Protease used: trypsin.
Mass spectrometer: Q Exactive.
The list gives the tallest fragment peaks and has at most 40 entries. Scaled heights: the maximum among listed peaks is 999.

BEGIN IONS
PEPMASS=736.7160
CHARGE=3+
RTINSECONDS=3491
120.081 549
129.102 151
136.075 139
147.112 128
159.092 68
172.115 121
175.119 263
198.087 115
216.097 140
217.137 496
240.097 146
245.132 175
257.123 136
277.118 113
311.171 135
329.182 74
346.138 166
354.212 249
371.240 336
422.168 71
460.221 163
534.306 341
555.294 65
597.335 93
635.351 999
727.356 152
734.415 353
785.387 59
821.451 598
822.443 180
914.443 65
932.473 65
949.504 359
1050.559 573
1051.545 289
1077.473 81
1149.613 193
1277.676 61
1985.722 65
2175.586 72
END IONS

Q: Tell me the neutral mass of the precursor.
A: Mass (neutral) 2207.126 Da, computed as (m/z − 1.00728) × 3.

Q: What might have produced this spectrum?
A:
* MINTLTEQQVTQSVTYPVR (prob. 0.99)

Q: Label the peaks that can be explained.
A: 136.08 [Y immonium], 175.12 [y1], 198.09 [internal NT-H2O], 216.10 [internal NT], 217.14 [a2], 245.13 [b2], 257.12 [internal QQ], 311.17 [internal INT-H2O], 329.18 [internal INT], 354.21 [y3-NH3], 371.24 [y3], 460.22 [b4], 534.31 [y4], 555.29 [b5-H2O], 635.35 [y5], 734.42 [y6], 785.39 [b7-H2O], 821.45 [y7], 932.47 [y8-NH3], 949.50 [y8], 1050.56 [y9], 1149.61 [y10], 1277.68 [y11]

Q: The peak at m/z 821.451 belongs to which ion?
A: m/z 821.451 is assigned as y7, that is, the last 7 residues (SVTYPVR), charge 1+.

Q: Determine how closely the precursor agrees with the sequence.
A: That is an error of +0.3 ppm, since the calculated m/z is 736.7158.